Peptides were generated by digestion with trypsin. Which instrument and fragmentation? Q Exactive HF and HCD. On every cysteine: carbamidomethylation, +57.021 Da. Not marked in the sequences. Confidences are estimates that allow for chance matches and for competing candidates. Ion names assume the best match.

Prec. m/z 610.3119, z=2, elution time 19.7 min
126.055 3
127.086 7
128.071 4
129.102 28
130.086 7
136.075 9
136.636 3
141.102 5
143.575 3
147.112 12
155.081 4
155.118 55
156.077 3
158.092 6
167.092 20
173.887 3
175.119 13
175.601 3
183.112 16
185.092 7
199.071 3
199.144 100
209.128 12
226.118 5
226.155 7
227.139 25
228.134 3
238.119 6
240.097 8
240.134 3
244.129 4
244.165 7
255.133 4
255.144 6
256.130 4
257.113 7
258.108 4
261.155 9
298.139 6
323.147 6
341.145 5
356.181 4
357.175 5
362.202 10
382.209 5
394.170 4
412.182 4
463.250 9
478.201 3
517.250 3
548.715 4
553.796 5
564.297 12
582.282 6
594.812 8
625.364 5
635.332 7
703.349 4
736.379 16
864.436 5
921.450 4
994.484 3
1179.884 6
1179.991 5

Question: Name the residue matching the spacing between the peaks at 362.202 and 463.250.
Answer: The step is 101.048; threonine (T) has residue mass 101.048 and matches it.

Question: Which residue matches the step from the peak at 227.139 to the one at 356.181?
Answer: Difference 129.042, in line with glutamate (E) (residue mass 129.043).

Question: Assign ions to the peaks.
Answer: 128.071 (b1); 129.102 (y1-H2O); 130.086 (y1-NH3); 147.112 (y1); 199.144 (a2); 209.128 (b2-H2O); 227.139 (b2); 240.097 (int(EQ-H2O)); 244.129 (y2-NH3); 258.108 (int(EQ)); 261.155 (y2); 356.181 (b3); 357.175 (int(VEQ)); 362.202 (y3); 463.250 (y4); 564.297 (y5); 635.332 (y6); 736.379 (y7); 864.436 (y8)

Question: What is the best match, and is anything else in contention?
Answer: [Delta:H(2)C(2)]-TVEQTATTTNK
ID confidence: 90%

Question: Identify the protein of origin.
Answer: U2 small nuclear ribonucleoprotein B'' (SNRPB2, P08579), residues 112 to 122.

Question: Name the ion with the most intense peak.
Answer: m/z 199.144, ion a2, the first 2 residues (TV), charge 1+, minus CO.

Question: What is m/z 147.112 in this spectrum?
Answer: m/z 147.112 corresponds to y1, i.e. the last residue (K), charge 1+.